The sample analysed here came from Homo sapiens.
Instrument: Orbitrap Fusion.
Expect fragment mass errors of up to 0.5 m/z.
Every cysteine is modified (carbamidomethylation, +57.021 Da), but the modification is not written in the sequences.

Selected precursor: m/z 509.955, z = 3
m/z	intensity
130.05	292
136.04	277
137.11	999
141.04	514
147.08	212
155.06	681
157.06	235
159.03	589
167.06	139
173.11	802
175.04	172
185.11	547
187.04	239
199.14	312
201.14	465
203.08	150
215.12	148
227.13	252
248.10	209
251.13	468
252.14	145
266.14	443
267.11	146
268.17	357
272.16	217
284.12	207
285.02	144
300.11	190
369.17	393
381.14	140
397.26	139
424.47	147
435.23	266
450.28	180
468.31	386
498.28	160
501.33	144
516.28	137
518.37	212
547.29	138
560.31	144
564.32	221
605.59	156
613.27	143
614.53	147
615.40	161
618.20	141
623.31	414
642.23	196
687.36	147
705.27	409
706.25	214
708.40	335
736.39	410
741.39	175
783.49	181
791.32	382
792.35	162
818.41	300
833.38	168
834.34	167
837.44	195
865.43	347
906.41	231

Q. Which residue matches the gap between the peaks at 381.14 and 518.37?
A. The gap is 137.23, which matches histidine (H), residue mass 137.06.

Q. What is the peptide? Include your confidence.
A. IWDTTQK(+8.01)EHLLK(+8.01) (confidence 99%)

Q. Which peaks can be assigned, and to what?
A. y1 (155.06) | y2 (268.17) | y3 (381.14) | y4 (518.37) | y6 (783.49) | b2 (300.11) | b4 (516.28) | b11^2 (687.36) | y1-H2O (137.11) | y4-NH3 (501.33) | b3-H2O (397.26) | a2 (272.16) | W immonium (159.03)

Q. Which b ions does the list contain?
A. b2, b4 and b11.